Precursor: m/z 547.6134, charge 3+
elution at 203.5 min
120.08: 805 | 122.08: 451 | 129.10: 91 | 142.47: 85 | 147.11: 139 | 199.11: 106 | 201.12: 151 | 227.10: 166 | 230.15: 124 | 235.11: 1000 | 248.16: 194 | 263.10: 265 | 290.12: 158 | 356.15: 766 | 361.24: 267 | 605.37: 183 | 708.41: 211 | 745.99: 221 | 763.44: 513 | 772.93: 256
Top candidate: DFFPEEISAMILTK
Posterior probability: 90%
Mods: none
Theoretical neutral mass: 1639.8167 Da
Precursor mass error: +1.0 ppm
Matched intensity: 80%
Precursor neutral mass: 1639.818 Da
Marked peaks: Imm-F (120.08); y1-18 (129.10); y1 (147.11); internal PE-28 (199.11); internal IS (201.12); internal PE (227.10); y2-18 (230.15); a2 (235.11); y2 (248.16); b2 (263.10); internal SAM (290.12); internal PEE (356.15); y3 (361.24); y5 (605.37); y7 (763.44)

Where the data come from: The protein sample was treated with trypsin for digestion. Spectrometer: Orbitrap Fusion.